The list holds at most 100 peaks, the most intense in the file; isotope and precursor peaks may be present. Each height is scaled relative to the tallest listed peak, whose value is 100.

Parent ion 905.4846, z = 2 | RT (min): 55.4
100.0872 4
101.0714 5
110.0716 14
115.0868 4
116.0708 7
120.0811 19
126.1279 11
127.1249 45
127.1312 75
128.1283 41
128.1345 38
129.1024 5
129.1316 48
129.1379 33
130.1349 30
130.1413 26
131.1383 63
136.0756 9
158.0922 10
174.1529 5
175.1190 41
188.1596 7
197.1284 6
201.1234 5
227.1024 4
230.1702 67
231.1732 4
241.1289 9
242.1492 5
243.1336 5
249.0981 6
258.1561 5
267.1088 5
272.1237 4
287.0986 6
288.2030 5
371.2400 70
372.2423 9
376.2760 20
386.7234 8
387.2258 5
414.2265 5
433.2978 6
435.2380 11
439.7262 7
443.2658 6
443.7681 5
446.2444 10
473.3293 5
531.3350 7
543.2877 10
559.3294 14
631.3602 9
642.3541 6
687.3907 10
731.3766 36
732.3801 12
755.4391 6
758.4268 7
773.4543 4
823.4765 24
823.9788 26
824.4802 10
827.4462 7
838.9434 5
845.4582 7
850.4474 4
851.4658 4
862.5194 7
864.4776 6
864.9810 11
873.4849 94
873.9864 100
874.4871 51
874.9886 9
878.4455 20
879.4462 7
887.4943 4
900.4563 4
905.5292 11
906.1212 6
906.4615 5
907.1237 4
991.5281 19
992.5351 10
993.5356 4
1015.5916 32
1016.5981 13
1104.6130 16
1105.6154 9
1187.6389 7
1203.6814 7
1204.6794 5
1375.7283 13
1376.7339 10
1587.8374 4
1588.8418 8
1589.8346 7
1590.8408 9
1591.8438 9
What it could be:
1. [+229.1629]-TK[+100.0160]GDFILVGDLM[+15.9949]R [90%]
Modifications: a TMT 6/10/11-plex tag on the N-terminus, succinylation on K2 and oxidation on M12
Monoisotopic mass: 1808.9545 Da
Precursor error: +0.1 ppm
Backbone bonds with an ion: 8 of 12
From protein: DNA damage-binding protein 1 (Ddb1, Q3U1J4)
Position in protein: 916-928
Species: Mus musculus
Neutral mass: 1808.955 Da
Residues whose order the peaks leave open: T1-K2, G3-D4, G9-D10, L11-M12
Assignments:
120.0811	immonium F
126.1279	reporter
127.1249	reporter
127.1312	reporter
128.1283	reporter
128.1345	reporter
129.1316	reporter
129.1379	reporter
130.1349	reporter
130.1413	reporter
131.1383	reporter
158.0922	y1-NH3
175.1190	y1
230.1702	tag ion
231.1732	tag ion M+1
258.1561	y2-CH4SO
272.1237	int(VGD)
371.2400	y3-CH4SO
372.2423	y3-CH4SO M+1
435.2380	y3
531.3350	a2
543.2877	y5-CH4SO
559.3294	b2
642.3541	y6-CH4SO
731.3766	b4
732.3801	b4 M+1
755.4391	y7-CH4SO
850.4474	a5
873.4849	parent-CH4SO++
873.9864	parent-CH4SO++ M+1
874.4871	parent-CH4SO++ M+2
874.9886	parent-CH4SO++ M+3
878.4455	b5
879.4462	b5 M+1
991.5281	b6
992.5351	b6 M+1
993.5356	b6 M+2
1015.5916	y9-CH4SO
1016.5981	y9-CH4SO M+1
1104.6130	b7
1105.6154	b7 M+1
1187.6389	y11-CH4SO
1203.6814	b8
1204.6794	b8 M+1
1375.7283	b10
1376.7339	b10 M+1

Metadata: The sample derives from Mus musculus. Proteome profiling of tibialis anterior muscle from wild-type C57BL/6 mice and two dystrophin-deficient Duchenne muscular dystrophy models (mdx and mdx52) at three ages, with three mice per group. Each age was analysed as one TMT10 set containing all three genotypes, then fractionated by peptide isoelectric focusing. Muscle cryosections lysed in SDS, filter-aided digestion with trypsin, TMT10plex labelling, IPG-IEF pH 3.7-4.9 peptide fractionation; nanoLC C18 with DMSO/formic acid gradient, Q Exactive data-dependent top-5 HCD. Conditions of this sample: strain: C57BL/6 background; material: tibialis anterior muscle; health: mixed: healthy and Duchenne muscular dystrophy models; time: 16 weeks of age; multiplexed genotypes: wild type, mdx, mdx52 (3 mice each); fraction: IEF fraction 14. The digest was prepared with trypsin. Acquisition: HCD on Q Exactive.